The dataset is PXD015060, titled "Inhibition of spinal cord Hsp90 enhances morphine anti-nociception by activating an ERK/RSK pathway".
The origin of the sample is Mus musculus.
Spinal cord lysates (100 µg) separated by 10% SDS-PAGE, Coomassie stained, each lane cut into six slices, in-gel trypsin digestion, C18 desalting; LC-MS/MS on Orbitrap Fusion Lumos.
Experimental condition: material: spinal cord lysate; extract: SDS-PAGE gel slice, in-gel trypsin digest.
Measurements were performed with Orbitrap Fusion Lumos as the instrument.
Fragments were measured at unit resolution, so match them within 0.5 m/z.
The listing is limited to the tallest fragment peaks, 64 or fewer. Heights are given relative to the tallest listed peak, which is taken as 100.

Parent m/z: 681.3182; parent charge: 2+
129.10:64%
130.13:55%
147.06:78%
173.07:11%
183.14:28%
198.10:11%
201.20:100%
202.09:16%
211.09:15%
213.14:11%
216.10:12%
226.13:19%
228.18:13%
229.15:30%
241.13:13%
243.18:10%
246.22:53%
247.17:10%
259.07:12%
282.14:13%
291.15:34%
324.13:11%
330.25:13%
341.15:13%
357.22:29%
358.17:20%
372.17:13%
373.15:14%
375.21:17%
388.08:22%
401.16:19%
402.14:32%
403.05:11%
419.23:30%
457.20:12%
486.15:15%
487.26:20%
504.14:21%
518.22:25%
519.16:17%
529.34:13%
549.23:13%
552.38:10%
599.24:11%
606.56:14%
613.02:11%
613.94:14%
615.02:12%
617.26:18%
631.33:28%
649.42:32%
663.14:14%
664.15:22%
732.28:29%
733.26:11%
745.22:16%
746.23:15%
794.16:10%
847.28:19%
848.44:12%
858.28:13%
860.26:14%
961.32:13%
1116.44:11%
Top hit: (-17.03)-QEM(+15.99)NKDLEEVK (0.99)
PTMs: ammonia loss on the N-terminus and oxidation on M3; Elemental formula: C56H92N14O23S; Theoretical neutral mass: 1360.6180 Da; Protein match: Apolipoprotein A-I (Apoa1, Q00623); Protein positions: 107-117; Order not fixed by the main ion series: Q1-E2, N4-K5
Assignments: 129.10 -> y1-H2O, 147.06 -> y1, 213.14 -> a2, 228.18 -> y2-H2O, 229.15 -> y2-NH3, 241.13 -> b2, 246.22 -> y2, 357.22 -> y3-H2O, 375.21 -> y3, 388.08 -> b3, 504.14 -> y4, 617.26 -> y5, 732.28 -> y6, 733.26 -> y6 M+1, 745.22 -> b6, 858.28 -> b7, 1116.44 -> b9